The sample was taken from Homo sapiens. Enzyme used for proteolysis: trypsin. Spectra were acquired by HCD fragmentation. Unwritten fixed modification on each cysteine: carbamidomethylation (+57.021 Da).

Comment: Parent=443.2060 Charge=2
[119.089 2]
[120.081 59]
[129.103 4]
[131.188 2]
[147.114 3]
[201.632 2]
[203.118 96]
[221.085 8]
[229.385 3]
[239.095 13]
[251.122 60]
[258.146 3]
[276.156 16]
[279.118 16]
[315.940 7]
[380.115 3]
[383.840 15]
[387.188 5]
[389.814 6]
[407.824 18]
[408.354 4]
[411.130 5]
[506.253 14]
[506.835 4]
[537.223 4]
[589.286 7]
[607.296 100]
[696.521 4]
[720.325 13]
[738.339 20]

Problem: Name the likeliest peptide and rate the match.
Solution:
#1 FMTTEEK | 0.99

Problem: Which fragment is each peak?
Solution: 120.081 (immonium F); 129.103 (y1-H2O); 147.114 (y1); 251.122 (a2); 258.146 (y2-H2O); 276.156 (y2); 279.118 (b2); 387.188 (y3-H2O); 506.253 (y4); 589.286 (y5-H2O); 607.296 (y5); 720.325 (y6-H2O); 738.339 (y6)

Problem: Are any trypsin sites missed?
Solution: None.

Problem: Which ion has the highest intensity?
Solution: The peak at m/z 607.296 is y5: the last 5 residues (TTEEK), charge 1+.